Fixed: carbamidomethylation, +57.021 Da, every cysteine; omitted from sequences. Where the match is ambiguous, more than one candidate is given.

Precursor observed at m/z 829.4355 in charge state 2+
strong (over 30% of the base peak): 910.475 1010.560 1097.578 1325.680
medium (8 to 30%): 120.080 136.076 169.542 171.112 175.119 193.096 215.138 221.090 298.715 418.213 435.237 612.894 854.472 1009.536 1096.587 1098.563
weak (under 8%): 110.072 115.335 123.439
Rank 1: GYIDLSVGASFIPYR [probable]
Formula: C78H116N18O22 | Theoretical neutral mass: 1656.8512 Da | Precursor error: +3.2 ppm | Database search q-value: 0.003 | Measured neutral mass: 1656.856 Da
Annotated peaks:
* 175.119 = y1
* 435.237 = y3
* 910.475 = y8
* 1009.536 = y9
* 1096.587 = y10
* 221.090 = b2
* 418.213 = y3-NH3
* 193.096 = a2
* 120.080 = F immonium
* 136.076 = Y immonium

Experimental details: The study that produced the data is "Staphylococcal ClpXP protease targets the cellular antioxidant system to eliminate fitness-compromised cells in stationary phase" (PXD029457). The specimen is from Staphylococcus aureus. Digestion of the proteins employed trypsin. Spectrometer: Orbitrap Fusion Lumos.